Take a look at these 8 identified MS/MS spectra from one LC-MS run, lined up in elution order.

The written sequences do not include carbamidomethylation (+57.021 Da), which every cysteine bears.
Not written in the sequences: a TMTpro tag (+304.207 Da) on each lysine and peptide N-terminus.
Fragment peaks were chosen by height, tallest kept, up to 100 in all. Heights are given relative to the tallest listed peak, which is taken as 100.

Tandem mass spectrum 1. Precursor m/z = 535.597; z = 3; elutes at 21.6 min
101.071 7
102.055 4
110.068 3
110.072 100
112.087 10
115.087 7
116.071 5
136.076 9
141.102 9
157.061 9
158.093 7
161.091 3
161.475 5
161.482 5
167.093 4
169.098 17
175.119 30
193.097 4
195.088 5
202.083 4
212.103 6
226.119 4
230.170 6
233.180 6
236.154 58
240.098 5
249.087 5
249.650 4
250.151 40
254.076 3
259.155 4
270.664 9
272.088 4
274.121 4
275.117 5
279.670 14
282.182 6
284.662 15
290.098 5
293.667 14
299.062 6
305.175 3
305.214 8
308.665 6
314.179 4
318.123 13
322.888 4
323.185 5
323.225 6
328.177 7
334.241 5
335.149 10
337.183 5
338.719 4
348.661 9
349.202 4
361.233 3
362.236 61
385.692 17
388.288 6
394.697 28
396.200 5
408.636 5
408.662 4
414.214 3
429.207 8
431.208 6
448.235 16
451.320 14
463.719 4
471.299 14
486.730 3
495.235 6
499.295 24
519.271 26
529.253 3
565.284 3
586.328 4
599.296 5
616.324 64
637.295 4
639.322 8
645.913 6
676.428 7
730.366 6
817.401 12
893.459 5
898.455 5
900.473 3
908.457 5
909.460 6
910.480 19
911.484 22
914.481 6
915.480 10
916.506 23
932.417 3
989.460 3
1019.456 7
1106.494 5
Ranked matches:
1. GHSSDSNPAICR (prob. 99%)
Chemical formula: C58[13C]7H106N20[15N]2O23S; Calculated mass: 1603.7697 Da; Source protein: RRP12-like protein (RRP12, Q5JTH9); Observed mass: 1603.769 Da
Peak identities:
- H immonium, 110.072
- R-NH3 immonium, 112.087
- int. PA-CO, 141.102
- y1-NH3, 158.093
- int. PA, 169.098
- y1, 175.119
- int. SN, 202.083
- int. NP, 212.103
- b2++, 250.151
- int. SSD-H2O, 272.088
- int. IC, 274.121
- int. PAI, 282.182
- b3-H2O++, 284.662
- int. SSD, 290.098
- b3++, 293.667
- whole tag, 305.214
- y5++, 308.665
- y2-NH3, 318.123
- b4-H2O++, 328.177
- a1, 334.241
- y2, 335.149
- b4++, 337.183
- b1, 362.236
- b5-H2O++, 385.692
- b5++, 394.697
- b6-H2O++, 429.207
- y3-NH3, 431.208
- y3, 448.235
- a2, 471.299
- b7++, 495.235
- b2, 499.295
- y4, 519.271
- b3, 586.328
- y5-NH3, 599.296
- y5, 616.324
- y6, 730.366
- y7, 817.401
- y8, 932.417
- b7, 989.460
- y9, 1019.456
- y10, 1106.494

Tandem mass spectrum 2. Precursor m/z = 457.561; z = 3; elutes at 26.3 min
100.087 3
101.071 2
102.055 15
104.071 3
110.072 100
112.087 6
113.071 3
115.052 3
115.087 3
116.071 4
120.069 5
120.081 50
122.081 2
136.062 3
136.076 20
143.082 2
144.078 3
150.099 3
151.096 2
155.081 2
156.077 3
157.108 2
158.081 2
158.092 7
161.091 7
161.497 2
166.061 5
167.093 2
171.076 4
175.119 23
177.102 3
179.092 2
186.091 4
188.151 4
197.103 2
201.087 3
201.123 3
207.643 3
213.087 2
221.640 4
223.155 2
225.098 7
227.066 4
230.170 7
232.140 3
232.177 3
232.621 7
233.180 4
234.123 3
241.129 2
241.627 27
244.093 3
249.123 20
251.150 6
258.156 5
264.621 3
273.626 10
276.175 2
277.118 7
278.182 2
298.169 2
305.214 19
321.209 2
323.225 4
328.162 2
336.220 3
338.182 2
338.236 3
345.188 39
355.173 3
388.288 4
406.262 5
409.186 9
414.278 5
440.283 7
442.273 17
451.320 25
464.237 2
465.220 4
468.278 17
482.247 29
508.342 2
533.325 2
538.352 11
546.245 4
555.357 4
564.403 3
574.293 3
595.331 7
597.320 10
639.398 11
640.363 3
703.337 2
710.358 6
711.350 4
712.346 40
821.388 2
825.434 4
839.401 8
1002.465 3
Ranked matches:
1. YEDIHSM(+15.99)R (prob. 95%)
Chemical formula: C52[13C]7H92N14[15N]2O19S; Calculated mass: 1369.6621 Da; Source protein: TBC1 domain family member 8B (TBC1D8B, Q0IIM8); Observed mass: 1369.661 Da
Peak identities:
- E immonium, 102.055
- H immonium, 110.072
- R-NH3 immonium, 112.087
- Y immonium, 136.076
- y1-H2O, 157.108
- y1-NH3, 158.092
- y1, 175.119
- y4-CH4SO++, 241.627
- y2-CH4SO, 258.156
- y4-H2O++, 264.621
- y4++, 273.626
- whole tag, 305.214
- int. IHS, 338.182
- y3-CH4SO, 345.188
- y3, 409.186
- a1, 440.283
- b1, 468.278
- y4-CH4SO, 482.247
- y4, 546.245
- y5-CH4SO, 595.331
- b2, 597.320
- y6-CH4SO, 710.358
- b3, 712.346
- b4, 825.434
- y7-CH4SO, 839.401

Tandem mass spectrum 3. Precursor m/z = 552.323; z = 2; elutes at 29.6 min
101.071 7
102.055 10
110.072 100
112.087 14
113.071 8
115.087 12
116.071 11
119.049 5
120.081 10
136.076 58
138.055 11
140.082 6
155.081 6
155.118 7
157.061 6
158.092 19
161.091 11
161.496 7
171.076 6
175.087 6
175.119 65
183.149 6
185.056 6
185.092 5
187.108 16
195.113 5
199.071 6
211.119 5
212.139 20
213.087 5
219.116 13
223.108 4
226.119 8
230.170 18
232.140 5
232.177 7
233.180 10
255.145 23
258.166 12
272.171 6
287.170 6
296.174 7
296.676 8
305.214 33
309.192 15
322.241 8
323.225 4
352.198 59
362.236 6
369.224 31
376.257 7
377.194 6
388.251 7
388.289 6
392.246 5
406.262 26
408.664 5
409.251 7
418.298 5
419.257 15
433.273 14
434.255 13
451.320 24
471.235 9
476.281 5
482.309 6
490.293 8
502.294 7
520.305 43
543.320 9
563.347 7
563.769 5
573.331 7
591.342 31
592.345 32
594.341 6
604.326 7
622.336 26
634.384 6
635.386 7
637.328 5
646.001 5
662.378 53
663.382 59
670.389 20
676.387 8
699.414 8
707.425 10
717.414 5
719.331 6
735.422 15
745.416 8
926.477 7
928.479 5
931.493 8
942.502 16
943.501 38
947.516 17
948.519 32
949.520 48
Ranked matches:
1. ESTLPPR (prob. 90%)
Chemical formula: C42[13C]7H83N11[15N]2O15; Calculated mass: 1102.6307 Da; Source protein: Protein PRRC2C (PRRC2C, Q9Y520); Observed mass: 1102.631 Da
Peak identities:
- E immonium, 102.055
- R-NH3 immonium, 112.087
- y1-NH3, 158.092
- y1, 175.119
- y2-NH3, 255.145
- y2, 272.171
- whole tag, 305.214
- y3-NH3, 352.198
- y3, 369.224
- a1, 406.262
- b1, 434.255
- y4, 482.309
- p-H2O++, 543.320
- a3, 594.341
- b3-H2O, 604.326
- b3, 622.336
- y6, 670.389
- a4, 707.425
- b4-H2O, 717.414
- b4, 735.422

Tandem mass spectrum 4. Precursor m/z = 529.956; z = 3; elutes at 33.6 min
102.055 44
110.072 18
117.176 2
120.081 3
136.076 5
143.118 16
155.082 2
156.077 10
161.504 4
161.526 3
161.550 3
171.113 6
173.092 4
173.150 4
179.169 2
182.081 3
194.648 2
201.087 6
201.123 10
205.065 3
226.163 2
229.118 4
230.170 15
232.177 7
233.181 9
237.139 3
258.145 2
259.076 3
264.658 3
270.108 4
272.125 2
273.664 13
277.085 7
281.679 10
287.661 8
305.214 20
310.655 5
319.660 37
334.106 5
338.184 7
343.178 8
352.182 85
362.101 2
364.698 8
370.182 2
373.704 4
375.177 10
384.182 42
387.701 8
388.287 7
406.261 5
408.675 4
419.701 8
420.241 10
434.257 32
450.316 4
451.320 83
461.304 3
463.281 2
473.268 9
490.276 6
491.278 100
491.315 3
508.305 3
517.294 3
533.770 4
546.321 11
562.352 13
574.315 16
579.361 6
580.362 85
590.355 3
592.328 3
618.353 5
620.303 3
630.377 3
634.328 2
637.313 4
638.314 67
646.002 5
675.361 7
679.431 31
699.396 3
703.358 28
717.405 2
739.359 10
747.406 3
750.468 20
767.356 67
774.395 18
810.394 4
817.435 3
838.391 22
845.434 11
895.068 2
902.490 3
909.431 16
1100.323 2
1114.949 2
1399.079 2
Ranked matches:
1. EGM(+15.99)EAAVEK (prob. 99%)
Chemical formula: C55[13C]14H116N12[15N]4O23S; Calculated mass: 1586.8471 Da; Source protein: 5'-3' exoribonuclease 2 (XRN2, Q9H0D6); Observed mass: 1586.846 Da
Peak identities:
- E immonium, 102.055
- int. AV-CO, 143.118
- int. AV, 171.113
- int. EA-CO, 173.092
- int. EA, 201.087
- int. VE-CO, 201.123
- int. GM(+15.99), 205.065
- y1++, 226.163
- int. VE, 229.118
- int. M(+15.99)E-H2O, 259.076
- int. EAA, 272.125
- int. M(+15.99)E, 277.085
- y2-H2O++, 281.679
- whole tag, 305.214
- int. GM(+15.99)E, 334.106
- a1, 406.261
- b1, 434.257
- y1, 451.320
- a2, 463.281
- b2-H2O, 473.268
- b2, 491.278
- y2-H2O, 562.352
- b3-CH4SO, 574.315
- y2, 580.362
- b3-H2O, 620.303
- b3, 638.314
- y3, 679.431
- b4-CH4SO, 703.358
- a4, 739.359
- y4, 750.468
- b4, 767.356
- b5-CH4SO, 774.395
- a5, 810.394
- b5, 838.391
- b6-CH4SO, 845.434
- b6, 909.431

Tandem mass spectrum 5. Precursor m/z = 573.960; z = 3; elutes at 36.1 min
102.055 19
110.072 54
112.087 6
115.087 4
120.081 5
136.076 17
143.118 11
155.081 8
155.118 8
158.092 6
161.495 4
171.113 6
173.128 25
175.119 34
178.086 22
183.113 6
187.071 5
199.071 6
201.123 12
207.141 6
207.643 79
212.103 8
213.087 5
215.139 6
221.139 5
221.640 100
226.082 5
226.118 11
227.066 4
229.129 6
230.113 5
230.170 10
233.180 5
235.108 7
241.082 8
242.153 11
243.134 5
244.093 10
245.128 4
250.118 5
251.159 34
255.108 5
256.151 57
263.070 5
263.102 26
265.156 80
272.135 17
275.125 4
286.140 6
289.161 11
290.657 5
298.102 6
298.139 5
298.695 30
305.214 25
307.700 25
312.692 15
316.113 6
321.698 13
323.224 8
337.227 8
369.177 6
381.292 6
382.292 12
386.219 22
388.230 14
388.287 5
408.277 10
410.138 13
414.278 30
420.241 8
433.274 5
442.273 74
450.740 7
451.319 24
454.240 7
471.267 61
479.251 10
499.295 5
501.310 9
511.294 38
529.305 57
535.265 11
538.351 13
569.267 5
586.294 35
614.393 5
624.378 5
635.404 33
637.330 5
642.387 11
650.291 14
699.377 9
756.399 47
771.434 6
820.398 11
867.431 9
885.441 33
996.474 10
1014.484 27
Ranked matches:
1. HSLEEGLDM(+15.99)VNR (prob. 99%)
Chemical formula: C65[13C]7H119N19[15N]2O25S; Calculated mass: 1718.8582 Da; Source protein: PABIR family member 2 (PABIR2, Q7Z309); Observed mass: 1718.858 Da
Peak identities:
- E immonium, 102.055
- H immonium, 110.072
- R-NH3 immonium, 112.087
- int. GL-CO, 143.118
- y1-NH3, 158.092
- int. GL, 171.113
- int. SL-CO, 173.128
- y1, 175.119
- int. SL-H2O, 183.113
- int. EG, 187.071
- int. SL, 201.123
- int. LE-CO, 215.139
- b1++, 221.640
- int. LE, 243.134
- b2-H2O++, 256.151
- int. DM(+15.99), 263.070
- b2++, 265.156
- y2-NH3, 272.135
- int. GLD, 286.140
- y2, 289.161
- int. EEG-H2O, 298.102
- whole tag, 305.214
- b3-H2O++, 312.692
- int. EEG, 316.113
- b3++, 321.698
- b4++, 386.219
- y3, 388.230
- a1, 414.278
- b1, 442.273
- b5++, 450.740
- y4-CH4SO, 471.267
- b6++, 479.251
- a2, 501.310
- b2-H2O, 511.294
- b2, 529.305
- y4, 535.265
- y5-CH4SO, 586.294
- a3, 614.393
- b3-H2O, 624.378
- b3, 642.387
- y5, 650.291
- y6-CH4SO, 699.377
- y7-CH4SO, 756.399
- b4, 771.434
- y7, 820.398
- y8-CH4SO, 885.441
- y9-CH4SO, 1014.484

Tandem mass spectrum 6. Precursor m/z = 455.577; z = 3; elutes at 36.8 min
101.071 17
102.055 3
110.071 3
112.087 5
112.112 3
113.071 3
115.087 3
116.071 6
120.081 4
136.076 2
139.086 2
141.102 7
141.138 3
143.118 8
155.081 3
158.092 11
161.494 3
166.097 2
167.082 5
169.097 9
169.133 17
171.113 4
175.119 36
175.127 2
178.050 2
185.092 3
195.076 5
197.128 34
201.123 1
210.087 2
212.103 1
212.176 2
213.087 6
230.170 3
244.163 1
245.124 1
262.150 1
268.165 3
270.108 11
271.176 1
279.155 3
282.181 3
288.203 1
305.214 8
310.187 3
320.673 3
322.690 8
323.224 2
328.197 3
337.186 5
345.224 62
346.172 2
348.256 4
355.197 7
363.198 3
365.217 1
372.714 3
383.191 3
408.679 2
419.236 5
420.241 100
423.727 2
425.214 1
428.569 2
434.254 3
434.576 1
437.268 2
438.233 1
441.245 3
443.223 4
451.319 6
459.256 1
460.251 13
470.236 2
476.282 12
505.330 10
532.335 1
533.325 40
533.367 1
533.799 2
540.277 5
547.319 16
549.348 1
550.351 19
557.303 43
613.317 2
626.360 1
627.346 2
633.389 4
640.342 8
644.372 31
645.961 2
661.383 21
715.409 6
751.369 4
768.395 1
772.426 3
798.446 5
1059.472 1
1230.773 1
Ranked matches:
1. DIQM(+15.99)PDGIR (prob. 99%)
Chemical formula: C51[13C]7H98N14[15N]2O19S; Calculated mass: 1363.7090 Da; Source protein: Cytoplasmic dynein 1 heavy chain 1 (DYNC1H1, Q14204); Observed mass: 1363.709 Da
Peak identities:
- Q immonium, 101.071
- R-NH3 immonium, 112.087
- int. GI-CO, 143.118
- y1-NH3, 158.092
- int. GI, 171.113
- y1, 175.119
- int. PD-CO, 185.092
- int. PD, 213.087
- int. PDG, 270.108
- y2-NH3, 271.176
- y5++, 279.155
- y2, 288.203
- whole tag, 305.214
- y3-NH3, 328.197
- y3, 345.224
- int. PDGI, 383.191
- b1, 420.241
- y4-NH3, 443.223
- y4, 460.251
- a2, 505.330
- b2, 533.325
- y5-NH3, 540.277
- y5, 557.303
- a3, 633.389
- y6-CH4SO, 640.342
- b3, 661.383
- y7-CH4SO, 768.395

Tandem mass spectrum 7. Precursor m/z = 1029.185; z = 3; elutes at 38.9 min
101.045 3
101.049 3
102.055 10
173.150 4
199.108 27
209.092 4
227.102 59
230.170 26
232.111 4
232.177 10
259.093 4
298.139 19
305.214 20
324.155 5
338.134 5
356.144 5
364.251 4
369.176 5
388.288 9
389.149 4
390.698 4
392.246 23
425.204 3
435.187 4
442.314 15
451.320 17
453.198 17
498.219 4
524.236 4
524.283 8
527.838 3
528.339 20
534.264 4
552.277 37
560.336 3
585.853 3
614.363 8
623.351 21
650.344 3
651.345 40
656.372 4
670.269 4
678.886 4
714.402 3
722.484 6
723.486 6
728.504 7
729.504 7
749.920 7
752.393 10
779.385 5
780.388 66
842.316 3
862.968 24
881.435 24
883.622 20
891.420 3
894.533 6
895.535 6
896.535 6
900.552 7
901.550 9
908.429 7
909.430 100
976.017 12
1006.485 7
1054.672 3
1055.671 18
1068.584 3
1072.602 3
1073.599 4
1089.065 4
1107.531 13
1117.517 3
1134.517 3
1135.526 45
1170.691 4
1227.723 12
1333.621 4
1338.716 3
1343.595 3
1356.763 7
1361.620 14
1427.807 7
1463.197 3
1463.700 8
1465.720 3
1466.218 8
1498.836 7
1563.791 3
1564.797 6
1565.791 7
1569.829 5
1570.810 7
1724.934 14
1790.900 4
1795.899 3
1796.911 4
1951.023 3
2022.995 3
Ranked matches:
1. SCVEEPEPEPEAAEGDGDKK (prob. 99%)
Chemical formula: C112[13C]21H212N26[15N]6O48S; Calculated mass: 3084.5379 Da; Source protein: Hepatoma-derived growth factor (HDGF, P51858); Observed mass: 3084.533 Da
Peak identities:
- E immonium, 102.055
- int. EP-CO, 199.108
- int. EP-H2O, 209.092
- int. EP, 227.102
- int. EE, 259.093
- int. PEA, 298.139
- whole tag, 305.214
- int. PEP, 324.155
- int. EEP-H2O, 338.134
- int. EEP, 356.144
- a1, 364.251
- int. PEAA, 369.176
- int. CVE, 389.149
- b1, 392.246
- y2++, 442.314
- y1, 451.320
- int. EPEP, 453.198
- int. PEAAE, 498.219
- int. PEPEA, 524.236
- a2, 524.283
- y4++, 528.339
- b2-H2O, 534.264
- b2, 552.277
- y5++, 585.853
- y6++, 614.363
- a3, 623.351
- b3, 651.345
- y7++, 678.886
- y8++, 714.402
- y9++, 749.920
- a4, 752.393
- b4, 780.388
- y11++, 862.968
- a5, 881.435
- y2, 883.622
- b5-H2O, 891.420
- b5, 909.430
- y13++, 976.017
- b6, 1006.485
- y4, 1055.671
- y15++, 1089.065
- a7, 1107.531
- b7-H2O, 1117.517
- b7, 1135.526
- y5, 1170.691
- y6, 1227.723
- a9, 1333.621
- y7, 1356.763
- b9, 1361.620
- y8, 1427.807
- y9, 1498.836
- y11, 1724.934
- y13, 1951.023

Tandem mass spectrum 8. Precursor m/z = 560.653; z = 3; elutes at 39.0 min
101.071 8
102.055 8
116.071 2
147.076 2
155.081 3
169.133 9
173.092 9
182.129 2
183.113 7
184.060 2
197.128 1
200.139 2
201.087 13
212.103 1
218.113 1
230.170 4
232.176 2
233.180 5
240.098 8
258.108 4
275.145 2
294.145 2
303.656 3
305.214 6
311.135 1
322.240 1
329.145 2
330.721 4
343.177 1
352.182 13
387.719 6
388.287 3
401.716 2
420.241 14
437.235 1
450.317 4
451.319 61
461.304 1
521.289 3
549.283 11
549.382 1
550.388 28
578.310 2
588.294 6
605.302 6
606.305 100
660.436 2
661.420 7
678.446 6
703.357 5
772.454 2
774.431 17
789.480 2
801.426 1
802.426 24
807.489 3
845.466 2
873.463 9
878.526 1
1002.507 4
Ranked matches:
1. DEGPVAEQVK (prob. 99%)
Chemical formula: C61[13C]14H124N14[15N]4O24; Calculated mass: 1678.9387 Da; Source protein: Ataxin-2-like protein (ATXN2L, Q8WWM7); Observed mass: 1678.937 Da
Peak identities:
- Q immonium, 101.071
- E immonium, 102.055
- int. GP, 155.081
- int. PV-CO, 169.133
- int. AE-CO, 173.092
- int. PV, 197.128
- int. AE, 201.087
- int. EQ-H2O, 240.098
- int. EQ, 258.108
- whole tag, 305.214
- int. AEQ-H2O, 311.135
- int. AEQ, 329.145
- b1, 420.241
- y1, 451.319
- a2, 521.289
- b2, 549.283
- y2, 550.388
- a3, 578.310
- b3-H2O, 588.294
- b3, 606.305
- y3-H2O, 660.436
- y3-NH3, 661.420
- y3, 678.446
- b4, 703.357
- a5, 774.431
- y4-H2O, 789.480
- b5, 802.426
- y4, 807.489
- a6, 845.466
- b6, 873.463
- y5, 878.526
- b7, 1002.507

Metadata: Biological source: Homo sapiens. For digestion, trypsin was used. Mass spectrometer Q Exactive, fragmentation HCD.